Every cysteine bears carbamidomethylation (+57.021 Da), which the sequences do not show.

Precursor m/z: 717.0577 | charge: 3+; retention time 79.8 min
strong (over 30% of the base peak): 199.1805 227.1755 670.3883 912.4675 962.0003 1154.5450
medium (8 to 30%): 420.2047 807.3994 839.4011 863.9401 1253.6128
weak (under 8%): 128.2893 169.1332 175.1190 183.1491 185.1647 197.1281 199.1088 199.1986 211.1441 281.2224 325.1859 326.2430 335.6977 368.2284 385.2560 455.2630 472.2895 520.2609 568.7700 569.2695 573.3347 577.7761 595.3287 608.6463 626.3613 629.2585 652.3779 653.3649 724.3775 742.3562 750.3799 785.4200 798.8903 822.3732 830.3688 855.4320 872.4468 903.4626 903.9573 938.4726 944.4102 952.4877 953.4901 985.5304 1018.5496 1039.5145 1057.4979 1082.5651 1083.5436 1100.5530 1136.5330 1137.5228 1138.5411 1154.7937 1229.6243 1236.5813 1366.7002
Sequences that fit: {"IIVPLNNREN(+0.98)ISDPTSPLR": "85%", "IIVPLNN(+0.98)RENISDPTSPLR": "10%"}
PTMs: deamidation on N10
Formula: C93H157N27O31
Mass error: -1.2 ppm
Intensity explained: 78%
Bond coverage: 15 of 18
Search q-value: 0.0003
Protein match: Immunoglobulin J chain (JCHAIN, P01591)
Location: 62-80
Observed mass: 2148.151 Da
Residues the ladder does not order: N7-E9, P17-L18
Identified fragments for the leading candidate: 169.1332 internal VP-CO | 175.1190 y1+ | 183.1491 internal PL-CO | 197.1281 internal VP | 199.1088 internal PT | 199.1805 a2+ | 211.1441 internal PL | 227.1755 b2+ | 325.1859 internal PLN | 326.2430 b3+ | 335.6977 y6++ | 368.2284 y3-NH3+ | 385.2560 y3+ | 455.2630 y4-NH3+ | 472.2895 y4+ | 573.3347 y5+ | 595.3287 internal PLNNR | 608.6463 y16+++ | 652.3779 y6-H2O+ | 653.3649 y6-NH3+ | 670.3883 y6+ | 724.3775 internal PLNNRE | 750.3799 y13++ | 785.4200 y7+ | 798.8903 y14-NH3++ | 807.3994 y14++ | 863.9401 y15++ | 872.4468 y8+ | 903.4626 y16-H2O++ | 903.9573 y16-NH3++ | 912.4675 y16++ | 953.4901 y17-NH3++ | 962.0003 y17++ | 985.5304 y9+ | 1018.5496 y18++ | 1100.5530 y10+

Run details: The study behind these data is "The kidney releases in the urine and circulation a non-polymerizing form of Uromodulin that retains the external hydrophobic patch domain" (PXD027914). Material from Homo sapiens was analysed. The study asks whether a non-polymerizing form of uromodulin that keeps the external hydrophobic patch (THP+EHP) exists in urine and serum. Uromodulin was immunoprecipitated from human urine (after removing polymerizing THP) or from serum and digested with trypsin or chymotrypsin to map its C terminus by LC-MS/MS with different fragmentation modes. The sample: material: urine; method: Orbitrap Exploris 480, FAIMS 3 compensation voltages, 180 min gradient. Protease used: trypsin. How were the ions fragmented? By HCD.